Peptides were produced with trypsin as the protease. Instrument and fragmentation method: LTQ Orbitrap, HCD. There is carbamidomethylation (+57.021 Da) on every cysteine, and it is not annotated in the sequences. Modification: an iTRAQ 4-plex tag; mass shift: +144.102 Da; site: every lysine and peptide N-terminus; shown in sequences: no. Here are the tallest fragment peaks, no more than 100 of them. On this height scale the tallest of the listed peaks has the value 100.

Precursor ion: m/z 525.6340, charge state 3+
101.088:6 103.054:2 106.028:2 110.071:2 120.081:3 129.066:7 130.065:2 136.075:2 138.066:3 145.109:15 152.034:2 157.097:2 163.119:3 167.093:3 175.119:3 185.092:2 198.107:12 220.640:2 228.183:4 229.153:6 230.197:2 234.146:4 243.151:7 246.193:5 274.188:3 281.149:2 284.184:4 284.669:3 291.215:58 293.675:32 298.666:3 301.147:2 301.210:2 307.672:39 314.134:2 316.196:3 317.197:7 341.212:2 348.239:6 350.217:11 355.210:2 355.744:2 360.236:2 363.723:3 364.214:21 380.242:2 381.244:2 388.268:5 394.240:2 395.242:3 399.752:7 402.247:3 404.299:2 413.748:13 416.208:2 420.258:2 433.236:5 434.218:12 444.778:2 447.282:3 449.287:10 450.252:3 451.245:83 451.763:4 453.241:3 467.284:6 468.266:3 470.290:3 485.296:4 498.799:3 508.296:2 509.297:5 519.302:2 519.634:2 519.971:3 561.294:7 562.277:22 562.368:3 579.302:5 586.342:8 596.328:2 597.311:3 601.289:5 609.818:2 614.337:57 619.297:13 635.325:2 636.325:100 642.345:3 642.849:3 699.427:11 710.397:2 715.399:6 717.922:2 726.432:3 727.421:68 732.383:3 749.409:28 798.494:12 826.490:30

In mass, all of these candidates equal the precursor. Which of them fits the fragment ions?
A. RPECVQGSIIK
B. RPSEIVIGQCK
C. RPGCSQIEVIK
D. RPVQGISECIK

Result: B, RPSEIVIGQCK.

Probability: 99%
Peak assignments: {"145.109": "whole tag", "157.097": "internal PS-CO", "185.092": "internal PS", "234.146": "b3-H2O++", "243.151": "b3++", "274.188": "y1-NH3", "291.215": "y1", "298.666": "b4-H2O++", "301.210": "b1", "307.672": "b4++", "314.134": "internal PSE", "355.210": "b5-H2O++", "364.214": "b5++", "413.748": "b6++", "433.236": "y2-H2O", "434.218": "y2-NH3", "451.245": "y2", "467.284": "b3-H2O", "468.266": "b3-NH3", "470.290": "b7++", "485.296": "b3", "498.799": "b8++", "519.634": "prec-H2O+++", "519.971": "prec-H2O+++ 13C", "561.294": "y3-H2O", "562.277": "y3-NH3", "579.302": "y3", "586.342": "a4", "596.328": "b4-H2O", "597.311": "b4-NH3", "614.337": "b4", "619.297": "y4-NH3", "636.325": "y4", "642.849": "b10++", "699.427": "a5", "710.397": "b5-NH3", "727.421": "b5", "732.383": "y5-NH3", "749.409": "y5", "798.494": "a6", "826.490": "b6"}